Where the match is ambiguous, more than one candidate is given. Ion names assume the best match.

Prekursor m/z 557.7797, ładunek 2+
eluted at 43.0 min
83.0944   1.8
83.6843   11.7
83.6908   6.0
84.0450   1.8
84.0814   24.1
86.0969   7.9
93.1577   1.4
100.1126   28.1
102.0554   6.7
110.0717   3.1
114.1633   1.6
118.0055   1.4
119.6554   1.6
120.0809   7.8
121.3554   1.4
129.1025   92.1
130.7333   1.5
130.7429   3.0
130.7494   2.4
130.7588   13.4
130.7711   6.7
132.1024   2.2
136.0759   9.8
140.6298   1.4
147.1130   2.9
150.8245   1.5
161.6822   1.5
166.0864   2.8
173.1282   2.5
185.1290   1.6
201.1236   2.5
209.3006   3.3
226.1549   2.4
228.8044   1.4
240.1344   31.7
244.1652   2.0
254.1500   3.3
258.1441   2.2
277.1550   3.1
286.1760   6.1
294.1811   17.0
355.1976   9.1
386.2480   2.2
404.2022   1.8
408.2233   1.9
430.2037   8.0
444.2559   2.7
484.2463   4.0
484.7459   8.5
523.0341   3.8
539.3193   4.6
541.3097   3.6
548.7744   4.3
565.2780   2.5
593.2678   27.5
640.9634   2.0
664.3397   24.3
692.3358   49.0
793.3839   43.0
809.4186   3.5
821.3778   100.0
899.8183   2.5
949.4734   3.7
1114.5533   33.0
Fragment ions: 84.0450 imm E-18 | 84.0814 imm K-17 | 102.0554 imm E | 120.0809 imm F | 136.0759 imm Y | 166.0864 y1 | 277.1550 y2-17 | 294.1811 y2 | 430.2037 b4 | 548.7744 precursor-18(2+) | 593.2678 b5 | 664.3397 a6 | 692.3358 b6 | 793.3839 a7 | 821.3778 b7 | 949.4734 b8 | 1114.5533 precursor
Putative IDs:
1) GRSEYVEKF, probability 99%
PTMs: none
Elemental formula: C50H75N13O16
Explained intensity: 54%
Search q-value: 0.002
Species: Homo sapiens

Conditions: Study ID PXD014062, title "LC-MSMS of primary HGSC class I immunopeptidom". The biological material was derived from Homo sapiens. The peptides were not produced by a protease digestion step. MS/MS acquired on Q Exactive HF.